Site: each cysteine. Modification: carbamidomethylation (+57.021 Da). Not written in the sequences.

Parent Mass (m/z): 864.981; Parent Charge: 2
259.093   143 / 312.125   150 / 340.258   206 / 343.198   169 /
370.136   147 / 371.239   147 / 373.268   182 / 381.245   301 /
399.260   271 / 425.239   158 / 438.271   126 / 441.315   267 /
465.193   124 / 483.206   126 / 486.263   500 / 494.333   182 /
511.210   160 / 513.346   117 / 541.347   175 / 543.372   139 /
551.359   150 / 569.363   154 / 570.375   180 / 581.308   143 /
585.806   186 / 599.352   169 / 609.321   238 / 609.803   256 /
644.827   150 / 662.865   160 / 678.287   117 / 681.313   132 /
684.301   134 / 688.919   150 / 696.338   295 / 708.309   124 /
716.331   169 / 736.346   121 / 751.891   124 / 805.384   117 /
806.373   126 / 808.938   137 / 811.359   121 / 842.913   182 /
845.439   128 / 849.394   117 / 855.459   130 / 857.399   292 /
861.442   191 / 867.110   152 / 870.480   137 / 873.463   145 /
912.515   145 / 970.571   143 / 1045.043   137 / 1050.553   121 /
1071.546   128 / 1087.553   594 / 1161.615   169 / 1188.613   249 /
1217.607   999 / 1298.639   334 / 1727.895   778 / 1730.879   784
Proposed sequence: ILITAGPTYEAIDPVR (near certain, 99%)
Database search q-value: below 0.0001
Species: Flavobacterium johnsoniae
Stretches of unproven order: P7-A11, P14-R16
Explained peaks:
  371.239 y3 +PVR
  486.263 y4 +D
  599.352 y5 +I
  1217.607 y11
  644.827 y12 2+ +A
  751.891 y14 2+ +IT
  340.258 b3 +ILI
  569.363 b6 +TAG
  494.333 b5-H2O
  551.359 b6-H2O
  912.515 b9-H2O
  343.198 int(ITAG)
  399.260 int(LITA)
  425.239 int(IDPV)
  465.193 int(TYEA)

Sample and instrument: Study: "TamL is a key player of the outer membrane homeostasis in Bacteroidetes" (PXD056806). Organism: Flavobacterium johnsoniae. Recorded for this sample: medium: CYE medium. Proteins were proteolysed with trypsin. Acquisition was done on timsTOF Pro.